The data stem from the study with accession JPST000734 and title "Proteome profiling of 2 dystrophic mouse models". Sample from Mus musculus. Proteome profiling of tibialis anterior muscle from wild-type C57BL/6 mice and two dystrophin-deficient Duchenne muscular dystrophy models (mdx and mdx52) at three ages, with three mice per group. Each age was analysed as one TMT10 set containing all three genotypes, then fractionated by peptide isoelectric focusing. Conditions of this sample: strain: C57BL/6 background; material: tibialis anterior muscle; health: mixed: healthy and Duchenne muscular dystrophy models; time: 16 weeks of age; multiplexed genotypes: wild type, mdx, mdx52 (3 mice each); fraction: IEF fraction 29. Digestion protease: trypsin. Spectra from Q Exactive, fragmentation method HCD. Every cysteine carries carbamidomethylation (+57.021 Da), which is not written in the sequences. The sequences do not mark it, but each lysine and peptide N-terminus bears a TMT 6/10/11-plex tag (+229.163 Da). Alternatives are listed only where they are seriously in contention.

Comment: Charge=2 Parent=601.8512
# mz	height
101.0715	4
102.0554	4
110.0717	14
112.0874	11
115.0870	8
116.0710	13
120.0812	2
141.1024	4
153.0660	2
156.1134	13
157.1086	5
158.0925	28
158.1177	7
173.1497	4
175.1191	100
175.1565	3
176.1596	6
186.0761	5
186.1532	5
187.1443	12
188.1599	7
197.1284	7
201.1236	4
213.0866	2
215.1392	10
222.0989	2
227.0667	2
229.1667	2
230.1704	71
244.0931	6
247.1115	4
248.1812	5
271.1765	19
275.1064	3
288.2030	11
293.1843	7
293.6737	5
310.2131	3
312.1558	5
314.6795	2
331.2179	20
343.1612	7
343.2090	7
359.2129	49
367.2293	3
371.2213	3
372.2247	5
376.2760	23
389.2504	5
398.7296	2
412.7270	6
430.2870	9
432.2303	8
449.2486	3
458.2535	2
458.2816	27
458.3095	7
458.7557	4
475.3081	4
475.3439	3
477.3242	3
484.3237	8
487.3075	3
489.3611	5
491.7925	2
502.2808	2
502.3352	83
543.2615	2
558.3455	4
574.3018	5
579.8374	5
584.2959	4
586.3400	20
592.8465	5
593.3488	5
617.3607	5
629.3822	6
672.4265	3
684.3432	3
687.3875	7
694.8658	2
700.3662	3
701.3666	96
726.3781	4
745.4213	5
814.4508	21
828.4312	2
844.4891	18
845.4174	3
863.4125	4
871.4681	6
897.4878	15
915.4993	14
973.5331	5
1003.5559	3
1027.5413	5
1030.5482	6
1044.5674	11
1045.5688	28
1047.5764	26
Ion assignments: 175.12 y1+ +R | 288.20 y2+ +L | 389.25 y3+ +T | 502.34 y4+ +L | 617.36 y5+ +D | 745.42 y6+ +Q | 844.49 y7+ +V | 359.21 b1+ +E | 458.28 b2+ +V | 586.34 b3+ +Q | 701.37 b4+ +D | 814.45 b5+ +L | 915.50 b6+ +T | 157.11 y1-H2O+ | 158.09 y1-NH3+ | 271.18 y2-NH3+ | 372.22 y3-NH3+ | 484.32 y4-H2O+ | 684.34 b4-NH3+ | 897.49 b6-H2O+ | 331.22 a1+ | 430.29 a2+ | 558.35 a3+ | 592.85 prec-H2O++ | 187.14 LT-CO internal | 197.13 LT-H2O internal | 215.14 LT internal | 244.09 QD internal | 343.16 VQD internal | 101.07 Imm-Q | 102.06 Imm-E | 112.09 Imm-R-NH3 | 230.17 tag ion | 593.35 prec-H2O++ M+1
Proposed sequence: EVQDLTLR
ID confidence: 99%
Calculated monoisotopic mass: 1201.6869 Da
Mass error: +0.8 ppm
Explained intensity: 66%
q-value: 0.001
From protein: GrpE protein homolog 2, mitochondrial (Grpel2, O88396)
Observed mass: 1201.688 Da
Stretches of unproven order: none